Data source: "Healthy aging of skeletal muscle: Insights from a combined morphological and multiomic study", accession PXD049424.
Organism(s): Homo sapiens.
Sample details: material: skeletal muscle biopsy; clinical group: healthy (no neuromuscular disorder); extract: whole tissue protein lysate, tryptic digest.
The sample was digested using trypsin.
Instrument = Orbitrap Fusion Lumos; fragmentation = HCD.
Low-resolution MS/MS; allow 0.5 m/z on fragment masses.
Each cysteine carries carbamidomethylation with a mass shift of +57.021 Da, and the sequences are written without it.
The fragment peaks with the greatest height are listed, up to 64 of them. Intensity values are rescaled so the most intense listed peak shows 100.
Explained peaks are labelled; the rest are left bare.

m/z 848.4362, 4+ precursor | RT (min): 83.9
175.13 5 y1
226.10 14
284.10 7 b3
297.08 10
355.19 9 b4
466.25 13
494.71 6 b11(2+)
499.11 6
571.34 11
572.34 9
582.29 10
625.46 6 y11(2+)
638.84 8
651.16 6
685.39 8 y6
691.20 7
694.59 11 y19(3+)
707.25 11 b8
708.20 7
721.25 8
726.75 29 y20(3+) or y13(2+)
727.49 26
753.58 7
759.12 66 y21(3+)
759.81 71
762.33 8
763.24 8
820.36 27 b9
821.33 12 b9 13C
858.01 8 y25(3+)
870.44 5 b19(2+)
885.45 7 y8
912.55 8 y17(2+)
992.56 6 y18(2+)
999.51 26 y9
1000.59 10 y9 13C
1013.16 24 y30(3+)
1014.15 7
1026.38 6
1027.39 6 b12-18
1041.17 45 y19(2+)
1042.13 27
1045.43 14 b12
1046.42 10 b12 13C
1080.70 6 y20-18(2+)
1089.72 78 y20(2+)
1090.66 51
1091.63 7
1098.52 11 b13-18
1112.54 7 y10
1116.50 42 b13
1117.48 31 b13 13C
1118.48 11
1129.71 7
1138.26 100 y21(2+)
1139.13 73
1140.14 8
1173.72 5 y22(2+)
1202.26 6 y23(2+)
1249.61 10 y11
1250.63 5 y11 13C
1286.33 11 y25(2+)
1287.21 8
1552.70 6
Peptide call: GPEAPPSALPAGAPPPCTAVTSDHLNSLLGNILR (good)
Modifications: only the fixed ones
Chemical formula: C148H240N42O47S
Calculated mass: 3389.7402 Da
Protein: Ryanodine receptor 1 (RYR1, P21817)
Position in protein: 3288-3321
Organism: Homo sapiens
Precursor neutral mass: 3389.716 Da
Order taken from the database: G1-E3, P5-A8, P10-A11, T18-A19, V20-D23, S27-L28, L29-L33